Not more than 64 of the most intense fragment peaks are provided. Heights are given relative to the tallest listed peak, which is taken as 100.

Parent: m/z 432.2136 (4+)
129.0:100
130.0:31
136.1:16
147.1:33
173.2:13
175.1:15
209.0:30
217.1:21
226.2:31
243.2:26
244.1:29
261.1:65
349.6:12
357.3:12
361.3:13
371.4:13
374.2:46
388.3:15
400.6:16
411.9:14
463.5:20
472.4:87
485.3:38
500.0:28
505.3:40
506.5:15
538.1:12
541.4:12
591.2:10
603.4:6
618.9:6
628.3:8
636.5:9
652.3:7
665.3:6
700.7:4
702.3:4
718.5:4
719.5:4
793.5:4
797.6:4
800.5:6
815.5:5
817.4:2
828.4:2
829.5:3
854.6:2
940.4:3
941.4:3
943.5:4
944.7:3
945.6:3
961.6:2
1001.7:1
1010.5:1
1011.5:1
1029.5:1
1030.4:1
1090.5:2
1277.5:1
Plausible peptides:
* KNKEQLSDMM(+15.99)MINK [55%]
* KNKEQLSDM(+15.99)MMINK [35%]
* KNKEQLSDMMM(+15.99)INK [10%]
These differ only in where the modification sits.
Protein match: Ras GTPase-activating-like protein IQGAP1 (IQGAP1, P46940)
Location: 940-953
Taxon: Homo sapiens
Precursor neutral mass: 1724.825 Da
Peak annotations, taking the likeliest candidate: 147.1: y1, 261.1: y2, 374.2: y3, 505.3: y4, 652.3: y5, 243.2: b2, 500.0: b4, 628.3: b5, 828.4: b7, 943.5: b8, 472.4: b8(2+), 538.1: b9(2+), 129.0: y1-H2O, 244.1: y2-NH3, 357.3: y3-NH3, 226.2: b2-NH3, 463.5: b8-H2O(2+), 371.4: b3 or b6(2+), 506.5: y4 M+1

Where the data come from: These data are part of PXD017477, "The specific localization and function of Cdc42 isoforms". Source species: Homo sapiens. The sample: strain: HEK; material: cell lysate; extract: GFP-Trap immunoprecipitation, on-bead trypsin/LysC digest; time: 2 days after transfection. For digestion, trypsin was used. Run on Orbitrap Fusion, fragmented with HCD. The fragment scans are low resolution (about ±0.5 m/z).